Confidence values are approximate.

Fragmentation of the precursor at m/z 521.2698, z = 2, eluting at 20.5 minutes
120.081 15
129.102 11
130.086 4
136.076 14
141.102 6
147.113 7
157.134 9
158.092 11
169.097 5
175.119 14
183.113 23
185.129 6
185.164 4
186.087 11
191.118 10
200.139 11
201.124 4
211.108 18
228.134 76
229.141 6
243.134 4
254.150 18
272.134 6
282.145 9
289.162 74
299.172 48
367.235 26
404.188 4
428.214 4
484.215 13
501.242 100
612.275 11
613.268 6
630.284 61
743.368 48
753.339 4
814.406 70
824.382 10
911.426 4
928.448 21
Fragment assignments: 157.134 = int. AL-CO, 158.092 = y(1)-NH3, 175.119 = y(1), 185.129 = int. AL, 186.087 = int. NA, 200.139 = a(2), 211.108 = b(2)-NH3, 228.134 = b(2), 243.134 = int. LE, 272.134 = y(2)-NH3, 282.145 = b(3)-NH3, 289.162 = y(2), 299.172 = b(3), 404.188 = y(3), 428.214 = int. NALE, 484.215 = y(4)-NH3, 501.242 = y(4), 612.275 = y(5)-H2O, 630.284 = y(5), 743.368 = y(6), 814.406 = y(7), 911.426 = y(8)-NH3, 928.448 = y(8)
Peptide candidates:
* LNALEPDNR [0.99]
PTMs: none; Elemental formula: C43H72N14O16; Calculated monoisotopic mass: 1040.5251 Da; Explained intensity: 79%; Bond coverage: 8 of 8; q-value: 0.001; Observed mass: 1040.525 Da; Residues the ladder does not order: none

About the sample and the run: Digestion protease: trypsin. Instrument: Q Exactive HF (fragmentation by HCD).